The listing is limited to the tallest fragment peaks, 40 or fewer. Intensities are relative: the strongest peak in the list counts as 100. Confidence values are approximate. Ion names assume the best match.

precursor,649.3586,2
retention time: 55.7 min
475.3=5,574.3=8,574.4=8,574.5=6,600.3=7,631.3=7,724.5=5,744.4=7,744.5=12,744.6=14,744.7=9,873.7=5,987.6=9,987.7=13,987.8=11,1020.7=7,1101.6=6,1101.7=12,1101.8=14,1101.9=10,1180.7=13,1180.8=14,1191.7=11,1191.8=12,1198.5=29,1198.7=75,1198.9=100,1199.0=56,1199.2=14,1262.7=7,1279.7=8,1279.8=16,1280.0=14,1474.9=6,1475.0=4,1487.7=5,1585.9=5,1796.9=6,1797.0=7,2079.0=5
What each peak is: y4 at 475.3, y5 at 574.4, b8 at 724.5, y7 at 744.6, y8 at 873.7, y10 at 987.7, b11-H2O at 1020.7, y11 at 1101.8, y12-H2O at 1180.8, y12 at 1198.9
Proposed sequence: VPNGGEGIVQSIK - 99%
PTMs: none
Theoretical neutral mass: 1296.7038 Da
Protein: DNA-directed RNA polymerase subunit beta (rpoB, Q6MRX6)
Position in protein: 950-962

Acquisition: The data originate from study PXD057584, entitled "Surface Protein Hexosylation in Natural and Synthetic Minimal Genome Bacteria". Species listed for the study: Mycoplasmoides genitalium G37 and Mycoplasma mycoides subsp. capri str. GM12. The sample: strain: JCVI-Syn3A; material: membrane-enriched cell fraction; genotype: synthetic minimal genome; medium: SP4 medium with 3 mg/mL maltose; time: stationary phase; extract: trypsin/Lys-C digest, C18 cleanup. Digestion of the proteins employed trypsin. The spectra were recorded on LTQ Orbitrap Velos Pro. The fragment scans are low resolution (about ±0.5 m/z).